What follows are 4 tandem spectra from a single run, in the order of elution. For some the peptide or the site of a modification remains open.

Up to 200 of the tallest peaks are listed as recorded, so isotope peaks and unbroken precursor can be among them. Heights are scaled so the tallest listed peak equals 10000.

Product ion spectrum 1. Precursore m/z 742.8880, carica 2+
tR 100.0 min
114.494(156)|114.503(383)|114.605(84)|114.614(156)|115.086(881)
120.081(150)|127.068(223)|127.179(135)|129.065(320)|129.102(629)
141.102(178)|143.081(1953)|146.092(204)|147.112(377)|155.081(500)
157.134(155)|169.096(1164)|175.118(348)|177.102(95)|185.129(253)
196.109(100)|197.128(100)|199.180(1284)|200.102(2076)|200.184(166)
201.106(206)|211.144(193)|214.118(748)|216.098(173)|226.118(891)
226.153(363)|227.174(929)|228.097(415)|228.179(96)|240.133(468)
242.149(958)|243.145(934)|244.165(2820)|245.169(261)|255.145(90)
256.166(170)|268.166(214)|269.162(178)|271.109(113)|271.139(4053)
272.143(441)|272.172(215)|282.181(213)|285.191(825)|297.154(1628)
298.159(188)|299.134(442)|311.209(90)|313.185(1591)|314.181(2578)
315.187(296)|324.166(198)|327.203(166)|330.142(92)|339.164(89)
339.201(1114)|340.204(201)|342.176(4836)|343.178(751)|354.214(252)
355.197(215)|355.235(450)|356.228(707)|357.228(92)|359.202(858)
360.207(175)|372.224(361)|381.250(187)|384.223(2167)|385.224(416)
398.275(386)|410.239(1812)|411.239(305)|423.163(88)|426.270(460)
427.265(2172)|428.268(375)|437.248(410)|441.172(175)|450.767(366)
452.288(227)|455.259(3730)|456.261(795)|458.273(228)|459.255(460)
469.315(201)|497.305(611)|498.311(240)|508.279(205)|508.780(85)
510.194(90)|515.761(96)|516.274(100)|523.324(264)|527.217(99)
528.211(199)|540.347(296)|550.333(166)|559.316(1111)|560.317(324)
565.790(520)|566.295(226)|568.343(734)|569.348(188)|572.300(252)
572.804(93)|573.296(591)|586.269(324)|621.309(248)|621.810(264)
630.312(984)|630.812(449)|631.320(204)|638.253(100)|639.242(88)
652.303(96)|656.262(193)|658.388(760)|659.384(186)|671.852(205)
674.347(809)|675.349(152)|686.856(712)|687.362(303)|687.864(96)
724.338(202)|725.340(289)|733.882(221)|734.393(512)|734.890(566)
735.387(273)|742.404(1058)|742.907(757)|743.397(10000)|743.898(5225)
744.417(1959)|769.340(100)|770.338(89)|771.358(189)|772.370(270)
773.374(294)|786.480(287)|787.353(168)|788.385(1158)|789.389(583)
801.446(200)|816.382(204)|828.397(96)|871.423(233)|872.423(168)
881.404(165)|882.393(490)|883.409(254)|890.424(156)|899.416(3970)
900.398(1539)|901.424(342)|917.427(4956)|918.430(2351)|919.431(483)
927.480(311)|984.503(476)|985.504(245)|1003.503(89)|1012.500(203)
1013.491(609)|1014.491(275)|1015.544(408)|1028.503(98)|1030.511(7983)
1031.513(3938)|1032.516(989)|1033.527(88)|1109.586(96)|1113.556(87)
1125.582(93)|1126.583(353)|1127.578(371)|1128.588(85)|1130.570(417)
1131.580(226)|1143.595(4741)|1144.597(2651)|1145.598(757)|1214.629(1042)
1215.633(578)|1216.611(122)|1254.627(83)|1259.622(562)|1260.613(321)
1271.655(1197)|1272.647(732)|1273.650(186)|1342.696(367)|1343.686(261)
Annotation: y1 at 147.112; y2 at 244.165; y3 at 372.224; y4 at 459.255; y5 at 573.296; y6 at 674.347; y7 at 788.385; y8 at 917.427; y9 at 1030.511; y9^2 at 515.761; y10 at 1143.595; y10^2 at 572.300; y11 at 1214.629; y12 at 1271.655; y13 at 1342.696; y13^2 at 671.852; b2 at 143.081; b3 at 214.118; b4 at 271.139; b5 at 342.176; b6 at 455.259; b7 at 568.343; b12 at 1113.556; y1-H2O at 129.102; y2-H2O at 226.153; y3-H2O at 354.214; y3-NH3 at 355.197; y7-NH3 at 771.358; y8-H2O at 899.416; y8-NH3 at 900.398; y9-H2O at 1012.500; y9-NH3 at 1013.491; y10-H2O at 1125.582; y12-NH3 at 1254.627; b3-H2O at 196.109; b5-H2O at 324.166; b6-H2O at 437.248; b7-H2O at 550.333; a2 at 115.086; a4 at 243.145; a5 at 314.181; a6 at 427.265; a7 at 540.347; precursor-H2O^2 at 733.882; int. AG at 129.065; int. AL-CO at 157.134; int. AL at 185.129; int. LI-CO at 199.180; int. AAG at 200.102; int. NT at 216.098; int. QP at 226.118; int. LI at 227.174; int. GAL at 242.149; int. AGAL at 313.185; int. NTN at 330.142; int. GALI at 355.235; int. LI-CO isotope at 200.184; int. AAG isotope at 201.106; int. LI isotope at 228.179; y2 isotope at 245.169; b4 isotope at 272.143; a5 isotope at 315.187; b5 isotope at 343.178; a6 isotope at 428.268; b6 isotope at 456.261; b7 isotope at 569.348; y10^2 isotope at 572.804; y6 isotope at 675.349; y7 isotope at 789.389; y8 isotope at 918.430; y8 2nd isotope at 919.431; y9-NH3 isotope at 1014.491; y9 isotope at 1031.513; y9 2nd isotope at 1032.516; y9 3rd isotope at 1033.527; y10 isotope at 1144.597; y10 2nd isotope at 1145.598; y11 isotope at 1215.633
Peptide candidates:
* AAAGALIT[Formyl]NTNSQPK - fairly high, 90%
Bonds covered: 13 of 14
Neutral mass: 1483.761 Da

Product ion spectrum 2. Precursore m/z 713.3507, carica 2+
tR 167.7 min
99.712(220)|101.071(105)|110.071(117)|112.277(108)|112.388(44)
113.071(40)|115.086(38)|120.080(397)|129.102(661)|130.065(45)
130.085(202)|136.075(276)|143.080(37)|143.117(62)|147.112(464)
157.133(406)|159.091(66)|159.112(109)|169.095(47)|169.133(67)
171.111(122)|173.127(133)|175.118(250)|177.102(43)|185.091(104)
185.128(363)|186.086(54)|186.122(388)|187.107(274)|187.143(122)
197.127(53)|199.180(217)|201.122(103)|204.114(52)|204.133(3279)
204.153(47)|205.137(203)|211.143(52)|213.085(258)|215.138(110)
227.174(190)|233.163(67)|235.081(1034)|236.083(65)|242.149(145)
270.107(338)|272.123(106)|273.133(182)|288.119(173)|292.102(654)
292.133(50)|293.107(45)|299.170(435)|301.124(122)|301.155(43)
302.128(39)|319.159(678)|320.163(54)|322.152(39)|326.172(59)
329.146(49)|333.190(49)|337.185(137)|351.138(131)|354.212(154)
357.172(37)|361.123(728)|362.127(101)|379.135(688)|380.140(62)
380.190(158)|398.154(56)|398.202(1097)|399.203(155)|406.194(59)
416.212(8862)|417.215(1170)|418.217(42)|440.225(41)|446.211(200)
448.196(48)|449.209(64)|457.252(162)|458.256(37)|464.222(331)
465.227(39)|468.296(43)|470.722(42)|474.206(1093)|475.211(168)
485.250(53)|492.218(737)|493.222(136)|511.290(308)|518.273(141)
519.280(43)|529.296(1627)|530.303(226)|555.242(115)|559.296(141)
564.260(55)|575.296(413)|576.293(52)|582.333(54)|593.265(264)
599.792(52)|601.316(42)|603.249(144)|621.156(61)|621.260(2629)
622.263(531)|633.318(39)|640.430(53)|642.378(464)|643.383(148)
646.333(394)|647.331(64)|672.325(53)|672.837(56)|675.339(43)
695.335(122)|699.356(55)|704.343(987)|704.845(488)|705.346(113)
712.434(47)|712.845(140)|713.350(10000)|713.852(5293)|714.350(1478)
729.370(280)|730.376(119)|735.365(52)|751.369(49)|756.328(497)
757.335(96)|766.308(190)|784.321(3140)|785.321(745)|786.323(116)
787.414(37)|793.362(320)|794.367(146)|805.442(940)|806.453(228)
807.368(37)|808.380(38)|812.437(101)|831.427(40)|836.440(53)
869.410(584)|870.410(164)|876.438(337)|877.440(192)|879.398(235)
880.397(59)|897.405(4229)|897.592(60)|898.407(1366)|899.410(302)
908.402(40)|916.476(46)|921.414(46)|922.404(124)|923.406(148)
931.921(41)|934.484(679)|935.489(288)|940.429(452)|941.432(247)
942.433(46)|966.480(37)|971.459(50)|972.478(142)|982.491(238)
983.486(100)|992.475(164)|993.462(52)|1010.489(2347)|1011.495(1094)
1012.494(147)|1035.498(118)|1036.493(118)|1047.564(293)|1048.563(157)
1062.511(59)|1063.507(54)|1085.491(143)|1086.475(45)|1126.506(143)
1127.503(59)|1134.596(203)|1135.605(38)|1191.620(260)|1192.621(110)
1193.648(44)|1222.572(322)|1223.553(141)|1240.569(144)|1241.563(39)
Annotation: y1 at 147.112; y2 at 204.133; y3 at 319.159; y4 at 416.212; y5 at 529.296; y6 at 642.378; y7 at 805.442; y8 at 934.484; y9 at 1047.564; y10 at 1134.596; y11 at 1191.620; b2 at 235.081; b3 at 292.102; b4 at 379.135; b5 at 492.218; b6 at 621.260; b7 at 784.321; b8 at 897.405; b8^2 at 449.209; b9 at 1010.489; b11 at 1222.572; y1-H2O at 129.102; y1-NH3 at 130.085; y2-H2O at 186.122; y2-NH3 at 187.107; y4-H2O at 398.202; y5-H2O at 511.290; y8-H2O at 916.476; y10-NH3^2 at 559.296; b4-H2O at 361.123; b5-H2O at 474.206; b6-H2O at 603.249; b7-H2O at 766.308; b8-H2O at 879.398; b9-H2O at 992.475; b9-NH3 at 993.462; a4 at 351.138; a5 at 464.222; a6 at 593.265; a7 at 756.328; a8 at 869.410; a9 at 982.491; precursor-H2O^2 at 704.343; precursor^2 at 713.350; int. SL-CO at 173.127; int. PD-CO at 185.091; int. LL-CO at 199.180; int. SL at 201.122; int. LP at 211.143; int. PD at 213.085; int. LL at 227.174; int. PDG at 270.107; int. LPD at 326.172; int. LEY at 406.194; int. LEYL at 519.280; immonium H at 110.071; immonium Y at 136.075; y2 isotope at 205.137; b2 isotope at 236.083; b3 isotope at 293.107; y3 isotope at 320.163; b4-H2O isotope at 362.127; b4 isotope at 380.140; y4-H2O isotope at 399.203; y4 isotope at 417.215; y4 2nd isotope at 418.217; a5 isotope at 465.227; b5-H2O isotope at 475.211; b5 isotope at 493.222; y5 isotope at 530.303; b6 isotope at 622.263; y6 isotope at 643.383; precursor-H2O^2 isotope at 704.845; precursor-H2O^2 2nd isotope at 705.346; precursor^2 isotope at 713.852; precursor^2 2nd isotope at 714.350; a7 isotope at 757.335; b7 isotope at 785.321; b7 2nd isotope at 786.323; y7 isotope at 806.453; a8 isotope at 870.410; b8-H2O isotope at 880.397; b8 isotope at 898.407; b8 2nd isotope at 899.410; y8 isotope at 935.489; a9 isotope at 983.486; b9 isotope at 1011.495; b9 2nd isotope at 1012.494; y9 isotope at 1048.563; y10 isotope at 1135.605; y11 isotope at 1192.621
Peptide candidates:
* HN[Ammonia-loss]GSLEYLLPDGK - medium, 75%
Neutral mass: 1424.687 Da

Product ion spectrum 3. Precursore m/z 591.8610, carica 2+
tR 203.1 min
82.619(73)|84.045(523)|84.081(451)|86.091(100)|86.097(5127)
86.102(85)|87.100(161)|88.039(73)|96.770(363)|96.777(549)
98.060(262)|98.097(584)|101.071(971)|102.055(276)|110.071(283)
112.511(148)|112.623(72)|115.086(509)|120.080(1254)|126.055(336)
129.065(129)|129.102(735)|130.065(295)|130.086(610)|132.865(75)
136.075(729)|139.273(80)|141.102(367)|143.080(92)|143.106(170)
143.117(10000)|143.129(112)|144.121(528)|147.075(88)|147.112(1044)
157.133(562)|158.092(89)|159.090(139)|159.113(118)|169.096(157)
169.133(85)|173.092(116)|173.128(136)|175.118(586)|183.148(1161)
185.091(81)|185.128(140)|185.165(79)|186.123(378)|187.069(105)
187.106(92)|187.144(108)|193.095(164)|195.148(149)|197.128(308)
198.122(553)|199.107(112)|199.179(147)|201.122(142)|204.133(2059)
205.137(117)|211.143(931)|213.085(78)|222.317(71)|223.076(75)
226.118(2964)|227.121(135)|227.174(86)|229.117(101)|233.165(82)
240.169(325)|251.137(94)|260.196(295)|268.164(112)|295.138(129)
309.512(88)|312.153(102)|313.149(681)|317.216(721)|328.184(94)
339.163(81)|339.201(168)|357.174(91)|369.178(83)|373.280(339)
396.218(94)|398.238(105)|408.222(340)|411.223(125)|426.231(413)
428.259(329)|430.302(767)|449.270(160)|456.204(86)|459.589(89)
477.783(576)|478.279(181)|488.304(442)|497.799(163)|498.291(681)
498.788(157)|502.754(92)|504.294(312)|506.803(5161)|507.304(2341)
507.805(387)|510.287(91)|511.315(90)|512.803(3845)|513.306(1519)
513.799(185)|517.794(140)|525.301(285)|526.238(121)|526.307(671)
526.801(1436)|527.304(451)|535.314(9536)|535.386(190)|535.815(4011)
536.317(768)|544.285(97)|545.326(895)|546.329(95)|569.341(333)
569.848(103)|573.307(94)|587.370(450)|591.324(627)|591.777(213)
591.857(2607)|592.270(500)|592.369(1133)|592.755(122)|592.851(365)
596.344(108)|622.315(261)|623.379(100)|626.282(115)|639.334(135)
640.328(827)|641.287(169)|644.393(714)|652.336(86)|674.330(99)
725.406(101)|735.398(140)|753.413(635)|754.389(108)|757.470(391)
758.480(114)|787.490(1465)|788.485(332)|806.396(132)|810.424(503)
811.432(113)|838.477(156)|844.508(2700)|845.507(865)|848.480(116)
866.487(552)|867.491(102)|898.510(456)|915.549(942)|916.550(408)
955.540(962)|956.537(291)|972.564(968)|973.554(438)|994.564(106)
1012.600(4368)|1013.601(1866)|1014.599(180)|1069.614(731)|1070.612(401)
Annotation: y1 at 204.133; y2 at 317.216; y3 at 430.302; y4 at 545.326; y5 at 644.393; y6 at 757.470; y7 at 844.508; y8 at 972.564; y9 at 1069.614; y9^2 at 535.314; b2 at 211.143; b3 at 339.201; b4 at 426.231; b7 at 753.413; b8 at 866.487; y1-H2O at 186.123; y1-NH3 at 187.106; y8-NH3 at 955.540; y8-H2O^2 at 477.783; y9-H2O^2 at 526.307; y9-NH3^2 at 526.801; b4-H2O at 408.222; b7-H2O at 735.398; b8-H2O at 848.480; a2 at 183.148; a4 at 398.238; precursor^2 at 591.857; int. PQS-H2O at 295.138; int. PQS at 313.149; int. LVD at 328.184; int. PQSLV at 525.301; int. PQSLVD at 640.328; immonium Q-NH3 at 84.045; immonium L/I at 86.097; immonium D at 88.039; immonium Q at 101.071; immonium L/I isotope at 87.100; y1 isotope at 205.137; y9-NH3^2 isotope at 527.304; y9^2 isotope at 535.815; y9^2 2nd isotope at 536.317; y4 isotope at 546.329; y6 isotope at 758.480; y7 isotope at 845.507; b8 isotope at 867.491; y8-NH3 isotope at 956.537; y9 isotope at 1070.612
Peptide candidates:
* IPQSLVDLLK[Carbamidomethyl] - low, 60%
Neutral mass: 1181.707 Da

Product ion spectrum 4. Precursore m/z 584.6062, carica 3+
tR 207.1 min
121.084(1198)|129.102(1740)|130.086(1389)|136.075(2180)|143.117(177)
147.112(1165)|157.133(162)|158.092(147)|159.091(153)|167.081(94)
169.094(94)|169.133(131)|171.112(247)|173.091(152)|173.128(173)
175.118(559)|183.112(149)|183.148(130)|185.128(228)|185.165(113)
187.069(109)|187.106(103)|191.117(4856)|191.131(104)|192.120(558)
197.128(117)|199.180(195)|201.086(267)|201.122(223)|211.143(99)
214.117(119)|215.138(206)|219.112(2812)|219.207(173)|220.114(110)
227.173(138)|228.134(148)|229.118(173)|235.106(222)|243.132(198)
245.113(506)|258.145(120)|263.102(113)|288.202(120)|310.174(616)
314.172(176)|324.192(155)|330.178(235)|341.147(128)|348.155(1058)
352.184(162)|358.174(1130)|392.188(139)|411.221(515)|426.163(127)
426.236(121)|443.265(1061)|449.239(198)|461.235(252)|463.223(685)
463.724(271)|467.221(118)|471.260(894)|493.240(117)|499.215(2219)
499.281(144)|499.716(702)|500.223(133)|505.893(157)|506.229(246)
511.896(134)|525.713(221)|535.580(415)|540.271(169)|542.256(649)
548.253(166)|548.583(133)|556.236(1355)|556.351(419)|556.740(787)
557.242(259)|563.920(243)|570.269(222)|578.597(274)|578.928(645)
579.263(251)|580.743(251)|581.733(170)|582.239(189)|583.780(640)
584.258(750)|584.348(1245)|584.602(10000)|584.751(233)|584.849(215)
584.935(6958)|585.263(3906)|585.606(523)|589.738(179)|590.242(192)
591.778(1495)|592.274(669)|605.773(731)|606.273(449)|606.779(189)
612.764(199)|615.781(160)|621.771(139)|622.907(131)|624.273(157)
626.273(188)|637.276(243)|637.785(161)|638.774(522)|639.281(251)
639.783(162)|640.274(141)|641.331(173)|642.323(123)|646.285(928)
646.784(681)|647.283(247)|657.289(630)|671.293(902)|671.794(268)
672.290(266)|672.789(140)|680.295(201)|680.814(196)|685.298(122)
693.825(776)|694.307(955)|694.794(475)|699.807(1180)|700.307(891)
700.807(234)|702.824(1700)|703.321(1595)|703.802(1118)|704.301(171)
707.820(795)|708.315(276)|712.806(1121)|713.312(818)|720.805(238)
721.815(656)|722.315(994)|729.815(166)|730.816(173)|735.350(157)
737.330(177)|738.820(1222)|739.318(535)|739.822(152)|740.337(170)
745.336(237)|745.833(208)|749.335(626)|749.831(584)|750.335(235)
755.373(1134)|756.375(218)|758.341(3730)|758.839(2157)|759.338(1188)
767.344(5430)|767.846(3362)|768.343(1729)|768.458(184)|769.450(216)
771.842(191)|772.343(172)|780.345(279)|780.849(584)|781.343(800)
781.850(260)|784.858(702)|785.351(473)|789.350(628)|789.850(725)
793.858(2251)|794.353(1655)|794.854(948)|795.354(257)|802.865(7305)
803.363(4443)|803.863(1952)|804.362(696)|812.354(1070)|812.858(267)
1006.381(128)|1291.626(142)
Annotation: y1 at 147.112; y2 at 310.174; y3 at 411.221; y4 at 542.256; y5 at 641.331; y6 at 755.373; y9^2 at 525.713; y10^2 at 589.738; y11^2 at 646.285; y12^2 at 702.824; y13^2 at 767.344; y13^3 at 511.896; y14^2 at 802.865; y14^3 at 535.580; b2 at 219.112; b3 at 348.155; b4 at 461.235; y1-H2O at 129.102; y1-NH3 at 130.086; y10-H2O^2 at 580.743; y11-H2O^2 at 637.276; y12-H2O^2 at 693.825; y12-NH3^2 at 694.307; y13-H2O^2 at 758.341; y14-H2O^2 at 793.858; a2 at 191.117; precursor-H2O^3 at 578.597; precursor-NH3^3 at 578.928; precursor^3 at 584.602; int. AE-CO at 173.091; int. LI-CO at 199.180; int. AE at 201.086; int. NV at 214.117; int. EL-CO at 215.138; int. LI at 227.173; int. EL at 243.132; immonium Y at 136.075; a2 isotope at 192.120; b2 isotope at 220.114; precursor-NH3^3 isotope at 579.263; precursor^3 isotope at 584.935; y10^2 isotope at 590.242; y11^2 isotope at 646.784; y11^2 2nd isotope at 647.283; y12^2 isotope at 703.321; y6 isotope at 756.375; y13-H2O^2 isotope at 758.839; y13-H2O^2 2nd isotope at 759.338; y13^2 isotope at 767.846; y13^2 2nd isotope at 768.343; y14-H2O^2 isotope at 794.353; y14-H2O^2 2nd isotope at 794.854; y14-H2O^2 3rd isotope at 795.354; y14^2 isotope at 803.363; y14^2 2nd isotope at 803.863; y14^2 3rd isotope at 804.362
Peptide candidates:
* FAELIQAADNVMTYK with a potassium ion in place of a proton (+37.956 Da) (unlocalised) - fairly high, 90%
Neutral mass: 1750.797 Da

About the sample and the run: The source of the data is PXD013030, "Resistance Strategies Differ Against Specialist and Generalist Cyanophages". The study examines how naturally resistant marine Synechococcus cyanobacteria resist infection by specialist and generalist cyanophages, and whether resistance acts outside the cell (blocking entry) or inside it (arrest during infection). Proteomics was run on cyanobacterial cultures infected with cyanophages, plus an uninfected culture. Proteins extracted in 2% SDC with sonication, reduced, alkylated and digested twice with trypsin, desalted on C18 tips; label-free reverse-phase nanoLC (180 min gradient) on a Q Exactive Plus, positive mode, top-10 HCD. Sample details: organism: Synechococcus; treatment: cyanophage infection. Cleaved with trypsin. Fragmentation method: HCD.